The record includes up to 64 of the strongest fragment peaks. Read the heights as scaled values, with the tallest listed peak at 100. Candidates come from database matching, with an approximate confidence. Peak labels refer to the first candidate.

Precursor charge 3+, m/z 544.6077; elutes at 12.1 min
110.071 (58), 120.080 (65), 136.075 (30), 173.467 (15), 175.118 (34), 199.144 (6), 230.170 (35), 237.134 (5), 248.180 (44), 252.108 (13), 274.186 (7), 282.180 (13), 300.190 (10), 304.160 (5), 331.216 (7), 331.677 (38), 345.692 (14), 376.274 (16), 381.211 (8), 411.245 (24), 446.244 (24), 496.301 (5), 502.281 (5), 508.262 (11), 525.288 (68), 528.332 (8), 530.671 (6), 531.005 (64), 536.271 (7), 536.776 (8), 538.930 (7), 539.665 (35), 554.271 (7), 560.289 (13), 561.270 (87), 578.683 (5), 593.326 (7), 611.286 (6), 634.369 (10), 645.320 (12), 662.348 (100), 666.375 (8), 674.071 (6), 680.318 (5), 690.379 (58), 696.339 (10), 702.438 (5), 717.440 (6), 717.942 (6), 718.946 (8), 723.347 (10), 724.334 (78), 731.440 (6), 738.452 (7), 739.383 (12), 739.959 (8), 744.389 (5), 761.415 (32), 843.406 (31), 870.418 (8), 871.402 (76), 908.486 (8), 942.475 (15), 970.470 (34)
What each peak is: 175.118 [y1 +R], 274.186 [y2 +V], 411.245 [y3 +H], 525.288 [y4 +N], 662.348 [y5 +H], 331.677 [y5^2], 761.415 [y6 +V], 381.211 [y6^2], 908.486 [y7 +F], 536.271 [y8^2 +Y], 331.216 [b1 +[TMT6plex]-T], 446.244 [b2 +N[Deamidated]], 561.270 [b3 +D], 724.334 [b4 +Y], 871.402 [b5 +F], 970.470 [b6 +V], 554.271 [b7^2 +H], 611.286 [b8^2 +N], 508.262 [y4-NH3], 645.320 [y5-NH3], 744.389 [y6-NH3], 696.339 [a4], 843.406 [a5], 942.475 [a6], 538.930 [prec-NH3^3], 237.134 [int VH], 252.108 [int HN], 110.071 [immonium H], 120.080 [immonium F], 136.075 [immonium Y], 230.170 [whole tag], 536.776 [y8^2 iso1]
Rank 1: [TMT6plex]-TN[Deamidated]DYFVHNHVR
ID confidence: 99%
Also possible: -
PTMs: a TMT 6/10/11-plex tag on the N-terminus and deamidation on N2
Molecular formula: C70[13C]4H107N20[15N]O21
Monoisotopic mass: 1630.8055 Da
Precursor mass error: -2.6 ppm
Intensity explained: 69%
Bonds covered: 10 of 10

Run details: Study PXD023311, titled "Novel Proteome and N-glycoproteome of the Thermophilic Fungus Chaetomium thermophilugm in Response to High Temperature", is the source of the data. Organism(s): Thermochaetoides thermophila. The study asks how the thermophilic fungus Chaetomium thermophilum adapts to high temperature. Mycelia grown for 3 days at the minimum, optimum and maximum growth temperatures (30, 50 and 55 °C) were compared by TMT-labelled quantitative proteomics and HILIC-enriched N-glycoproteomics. Proteolysis: trypsin. Peptides were fragmented with HCD and the spectra were recorded on Q Exactive Plus.